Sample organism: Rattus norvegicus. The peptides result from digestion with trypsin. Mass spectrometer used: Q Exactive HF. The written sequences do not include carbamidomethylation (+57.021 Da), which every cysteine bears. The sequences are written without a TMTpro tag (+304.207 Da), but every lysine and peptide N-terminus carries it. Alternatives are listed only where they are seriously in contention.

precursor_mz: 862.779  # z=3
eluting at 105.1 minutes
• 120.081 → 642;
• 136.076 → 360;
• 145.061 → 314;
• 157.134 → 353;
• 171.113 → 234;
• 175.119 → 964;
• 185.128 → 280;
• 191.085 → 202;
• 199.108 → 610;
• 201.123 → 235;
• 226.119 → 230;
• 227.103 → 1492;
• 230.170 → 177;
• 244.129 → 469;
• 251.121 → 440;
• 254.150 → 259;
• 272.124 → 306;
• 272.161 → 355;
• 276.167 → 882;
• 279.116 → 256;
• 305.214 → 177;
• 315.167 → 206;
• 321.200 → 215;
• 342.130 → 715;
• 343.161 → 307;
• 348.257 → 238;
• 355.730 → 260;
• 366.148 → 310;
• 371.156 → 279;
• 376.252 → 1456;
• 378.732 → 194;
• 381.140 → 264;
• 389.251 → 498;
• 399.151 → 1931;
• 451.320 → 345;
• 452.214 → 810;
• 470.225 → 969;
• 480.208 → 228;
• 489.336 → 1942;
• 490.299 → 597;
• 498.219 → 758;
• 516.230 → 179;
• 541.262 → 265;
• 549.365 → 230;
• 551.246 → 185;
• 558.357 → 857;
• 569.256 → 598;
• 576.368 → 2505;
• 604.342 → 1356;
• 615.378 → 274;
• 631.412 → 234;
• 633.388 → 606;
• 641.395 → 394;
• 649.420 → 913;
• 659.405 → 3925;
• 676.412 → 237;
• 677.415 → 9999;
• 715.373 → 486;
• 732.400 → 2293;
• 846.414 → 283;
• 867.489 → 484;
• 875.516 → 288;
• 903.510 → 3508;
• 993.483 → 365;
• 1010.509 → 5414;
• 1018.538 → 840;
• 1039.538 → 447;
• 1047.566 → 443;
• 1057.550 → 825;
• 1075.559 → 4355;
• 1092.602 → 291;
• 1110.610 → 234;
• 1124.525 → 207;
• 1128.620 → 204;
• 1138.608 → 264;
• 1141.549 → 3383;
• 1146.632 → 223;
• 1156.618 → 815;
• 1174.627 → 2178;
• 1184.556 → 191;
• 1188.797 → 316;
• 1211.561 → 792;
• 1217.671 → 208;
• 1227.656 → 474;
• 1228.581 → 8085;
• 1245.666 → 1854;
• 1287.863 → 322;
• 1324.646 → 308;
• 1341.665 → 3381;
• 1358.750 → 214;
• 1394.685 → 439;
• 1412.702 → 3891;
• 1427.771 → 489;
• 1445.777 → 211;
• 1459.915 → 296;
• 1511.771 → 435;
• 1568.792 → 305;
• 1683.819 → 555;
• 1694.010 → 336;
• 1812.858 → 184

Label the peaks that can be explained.
175.119 y1+ +R | 276.167 y2+ +T | 389.251 y3+ +L | 490.299 y4+ +T | 604.342 y5+ +N | 732.400 y6+ +Q | 1010.509 y8+ +FM | 1141.549 y9+ +M | 1228.581 y10+ +S | 1341.665 y11+ +L | 1412.702 y12+ +A | 1511.771 y13+ +V | 1568.792 y14+ +G | 1683.819 y15+ +N(deam) | 1812.858 y16+ +E | 376.252 b1+ +A | 489.336 b2+ +L | 576.368 b3+ +S | 677.415 b4+ +T | 903.510 b6+ +PE | 1018.538 b7+ +N(deam) | 1075.559 b8+ +G | 1174.627 b9+ +V | 1245.666 b10+ +A | 1358.750 b11+ +L | 1445.777 b12+ +S | 715.373 y6-NH3+ | 846.414 y7-NH3+ | 993.483 y8-NH3+ | 1124.525 y9-NH3+ | 1211.561 y10-NH3+ | 1324.646 y11-NH3+ | 1394.685 y12-H2O+ | 558.357 b3-H2O+ | 659.405 b4-H2O+ | 1057.550 b8-H2O+ | 1156.618 b9-H2O+ | 1227.656 b10-H2O+ | 1427.771 b12-H2O+ | 348.257 a1+ | 649.420 a4+ | 875.516 a6+ | 1047.566 a8+ | 1146.632 a9+ | 1217.671 a10+ | 157.134 int. AL-CO | 171.113 int. VA | 185.128 int. AL | 199.108 int. TP | 201.123 int. LS | 227.103 int. PE | 251.121 int. MF-CO | 254.150 int. ALS-H2O | 272.124 int. N(deam)GV | 272.161 int. ALS | 279.116 int. MF | 342.130 int. PEN(deam) | 343.161 int. N(deam)GVA | 366.148 int. SMF | 399.151 int. PEN(deam)G | 498.219 int. PEN(deam)GV | 569.256 int. PEN(deam)GVA | 120.081 immonium F | 305.214 intact tag

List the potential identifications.
ALSTPEN(deam)GVALSMFMQNTLTR
Est. probability: 0.99

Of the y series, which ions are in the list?
y1, y2, y3, y4, y5, y6, y8, y9, y10, y11, y12, y13, y14, y15 and y16.

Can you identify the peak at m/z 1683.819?
m/z: 1683.819 | Ion: y15+ | Description: the last 15 residues (NGVALSMFMQNTLTR), charge 1+

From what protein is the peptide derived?
Ethylmalonyl-CoA decarboxylase (Echdc1, Q6AYG5), residues 114 to 134.

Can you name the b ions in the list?
b1, b2, b3, b4, b6, b7, b8, b9, b10, b11 and b12.